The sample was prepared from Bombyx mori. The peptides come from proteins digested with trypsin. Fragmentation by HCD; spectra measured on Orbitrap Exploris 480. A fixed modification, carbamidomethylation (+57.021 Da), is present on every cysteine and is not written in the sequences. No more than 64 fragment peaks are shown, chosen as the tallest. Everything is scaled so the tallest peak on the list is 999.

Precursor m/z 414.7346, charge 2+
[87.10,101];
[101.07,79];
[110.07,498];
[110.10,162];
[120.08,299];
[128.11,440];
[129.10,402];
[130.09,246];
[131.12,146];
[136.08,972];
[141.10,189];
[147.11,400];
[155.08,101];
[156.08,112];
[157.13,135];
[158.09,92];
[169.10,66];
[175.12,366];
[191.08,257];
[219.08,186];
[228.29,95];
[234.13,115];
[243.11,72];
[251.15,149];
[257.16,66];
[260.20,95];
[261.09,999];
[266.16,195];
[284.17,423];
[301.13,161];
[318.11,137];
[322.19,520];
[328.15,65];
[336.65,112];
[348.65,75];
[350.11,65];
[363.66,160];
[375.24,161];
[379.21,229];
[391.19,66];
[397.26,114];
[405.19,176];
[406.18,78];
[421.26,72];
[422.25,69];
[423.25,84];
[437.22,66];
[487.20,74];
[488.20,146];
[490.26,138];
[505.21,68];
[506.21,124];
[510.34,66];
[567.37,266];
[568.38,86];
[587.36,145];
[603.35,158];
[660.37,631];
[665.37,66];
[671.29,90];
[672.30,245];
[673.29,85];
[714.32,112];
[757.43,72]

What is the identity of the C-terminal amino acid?
Arginine, symbol R.

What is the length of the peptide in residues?
8 residues in total.

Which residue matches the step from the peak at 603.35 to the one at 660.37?
Gap 57.02: glycine (G), residue mass 57.02.

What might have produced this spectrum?
APGLDSLR (0.99)

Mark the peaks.
141.10 [a2], 158.09 [y1-NH3], 169.10 [b2], 175.12 [y1], 375.24 [y3], 379.21 [y7 2+], 490.26 [y4], 603.35 [y5], 660.37 [y6], 757.43 [y7]

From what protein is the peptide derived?
CULT domain-containing protein (A0A8R2C4X4), residues 187 to 194.

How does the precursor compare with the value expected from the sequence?
With a calculated m/z of 414.7323, the error comes to +5.5 ppm.

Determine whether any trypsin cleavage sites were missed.
Count: 0.